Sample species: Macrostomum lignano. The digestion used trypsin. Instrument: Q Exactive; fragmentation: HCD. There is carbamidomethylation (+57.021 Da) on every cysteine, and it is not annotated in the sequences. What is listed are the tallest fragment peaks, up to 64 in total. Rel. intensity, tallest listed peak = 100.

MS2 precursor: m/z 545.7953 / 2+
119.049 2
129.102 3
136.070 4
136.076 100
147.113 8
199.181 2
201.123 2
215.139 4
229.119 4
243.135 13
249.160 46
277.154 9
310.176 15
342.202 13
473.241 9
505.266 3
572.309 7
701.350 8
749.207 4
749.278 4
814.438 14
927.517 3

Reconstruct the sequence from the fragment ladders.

Since the precursor at m/z 545.7953 has charge 2+, its neutral mass is 1089.576 Da.

Stepping through the y ions from the C-terminus, beginning from water plus a proton (19.018):
y1 147.113: +128.095 = K
y2 310.176: +163.063 = Y
y3 473.241: +163.065 = Y
y4 572.309: +99.068 = V
y5 701.350: +129.041 = E
y6 814.438: +113.088 = L/I
y7 927.517: +113.079 = L/I
MH+ exceeds the last y ion by 163.07, corresponding to Y

The matched peptide is YLIEVYYK, calculated mass 1089.575 Da. The mass differences alone cannot distinguish L from I.

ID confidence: very high
Annotation:
y1-H2O+	129.10
Imm-Y	136.08
y1+	147.11
int EV-CO	201.12
int IE-CO	215.14
int EV	229.12
int IE	243.14
a2+	249.16
b2+	277.15
y2+	310.18
int IEV	342.20
y3+	473.24
int IEVY	505.27
y4+	572.31
y5+	701.35
y6+	814.44
y7+	927.52